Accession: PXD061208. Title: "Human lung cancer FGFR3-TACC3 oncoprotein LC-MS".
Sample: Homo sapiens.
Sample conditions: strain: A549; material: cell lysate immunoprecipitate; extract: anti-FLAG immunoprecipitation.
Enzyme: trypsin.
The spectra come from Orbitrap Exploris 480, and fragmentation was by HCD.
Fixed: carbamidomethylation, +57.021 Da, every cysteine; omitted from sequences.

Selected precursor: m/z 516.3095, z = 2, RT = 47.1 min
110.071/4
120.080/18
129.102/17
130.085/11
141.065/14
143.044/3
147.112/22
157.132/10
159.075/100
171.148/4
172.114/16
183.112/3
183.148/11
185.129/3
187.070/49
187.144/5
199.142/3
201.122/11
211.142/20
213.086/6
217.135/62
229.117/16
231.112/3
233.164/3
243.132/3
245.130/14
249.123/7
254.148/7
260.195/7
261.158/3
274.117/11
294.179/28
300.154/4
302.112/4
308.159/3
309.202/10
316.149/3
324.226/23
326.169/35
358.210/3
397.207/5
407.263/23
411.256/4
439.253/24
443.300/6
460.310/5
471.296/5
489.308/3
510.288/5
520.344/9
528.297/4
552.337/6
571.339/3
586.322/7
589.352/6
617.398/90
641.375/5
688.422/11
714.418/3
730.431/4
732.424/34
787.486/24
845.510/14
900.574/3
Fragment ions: 147.112 (y1), 260.195 (y2), 460.310 (y4), 589.352 (y5), 688.422 (y6), 787.486 (y7), 900.574 (y8), 245.130 (b2), 129.102 (y1-H2O), 130.085 (y1-NH3), 571.339 (y5-H2O), 217.135 (a2)
Possible peptides:
1) MIVVESLLK, 99%
Modified residues: none | Chemical formula: C47H86N10O13S | Theoretical neutral mass: 1030.6097 Da | Bonds covered: 7 of 8 | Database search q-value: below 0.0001 | Protein: DNA excision repair protein ERCC-6 (ERCC6, Q03468) | Neutral mass: 1030.604 Da | Residues the ladder does not order: S6-L7